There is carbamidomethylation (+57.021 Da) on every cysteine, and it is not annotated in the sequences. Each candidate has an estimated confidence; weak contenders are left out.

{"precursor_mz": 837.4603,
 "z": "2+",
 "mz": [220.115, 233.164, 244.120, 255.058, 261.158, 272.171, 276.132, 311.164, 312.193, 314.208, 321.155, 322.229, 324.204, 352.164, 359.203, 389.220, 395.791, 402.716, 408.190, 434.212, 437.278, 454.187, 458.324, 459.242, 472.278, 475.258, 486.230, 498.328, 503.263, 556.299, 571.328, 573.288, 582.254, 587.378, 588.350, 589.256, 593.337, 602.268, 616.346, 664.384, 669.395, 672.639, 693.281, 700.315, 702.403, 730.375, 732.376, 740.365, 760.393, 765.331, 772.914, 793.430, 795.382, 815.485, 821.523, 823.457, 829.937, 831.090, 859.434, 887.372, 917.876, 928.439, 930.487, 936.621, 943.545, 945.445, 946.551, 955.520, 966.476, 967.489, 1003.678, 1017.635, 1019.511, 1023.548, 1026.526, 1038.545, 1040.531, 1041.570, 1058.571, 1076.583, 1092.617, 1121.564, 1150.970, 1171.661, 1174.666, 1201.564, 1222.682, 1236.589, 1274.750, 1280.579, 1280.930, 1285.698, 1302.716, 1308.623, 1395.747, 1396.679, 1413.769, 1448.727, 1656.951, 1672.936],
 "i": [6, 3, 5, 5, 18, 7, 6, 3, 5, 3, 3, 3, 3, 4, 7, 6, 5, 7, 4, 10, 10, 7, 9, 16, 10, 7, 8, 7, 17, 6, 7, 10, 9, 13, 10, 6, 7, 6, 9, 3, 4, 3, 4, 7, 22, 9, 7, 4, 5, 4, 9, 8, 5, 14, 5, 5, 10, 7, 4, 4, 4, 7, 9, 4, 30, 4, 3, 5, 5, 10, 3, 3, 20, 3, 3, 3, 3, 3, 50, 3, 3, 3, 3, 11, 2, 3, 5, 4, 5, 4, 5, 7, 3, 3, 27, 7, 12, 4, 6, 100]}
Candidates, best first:
- IFQNLDGALDEVVLK: secure
Modifications: none
Molecular formula: C76H124N18O24
Calculated mass: 1672.9036 Da
Error: +1.5 ppm
Matched intensity: 33%
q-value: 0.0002
Source protein: Procollagen-lysine,2-oxoglutarate 5-dioxygenase 1 (PLOD1, Q02809)
Organism: Homo sapiens
Precursor neutral mass: 1672.906 Da
Order taken from the database: I1-F2, G7-A8, E11-K15
Fragment annotation:
- 233.16: a2
- 261.16: b2
- 389.22: b3
- 472.28: y9++
- 486.23: b4-NH3
- 503.26: b4
- 587.38: y5
- 588.35: a5
- 616.35: b5
- 702.40: y6
- 815.49: y7
- 859.43: b8
- 943.55: y9
- 1058.57: y10
- 1171.66: y11
- 1285.70: y12
- 1395.75: y13-H2O
- 1413.77: y13

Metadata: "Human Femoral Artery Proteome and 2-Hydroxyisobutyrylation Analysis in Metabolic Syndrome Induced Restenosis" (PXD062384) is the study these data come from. The sample under study is from Homo sapiens. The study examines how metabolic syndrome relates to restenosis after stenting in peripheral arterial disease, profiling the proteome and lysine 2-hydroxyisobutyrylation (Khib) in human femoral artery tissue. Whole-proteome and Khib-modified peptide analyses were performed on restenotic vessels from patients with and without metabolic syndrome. Digestion: trypsin. The peptides were measured on timsTOF Pro. Fragment m/z values are singly charged equivalents where a charge could be assigned, and as recorded otherwise.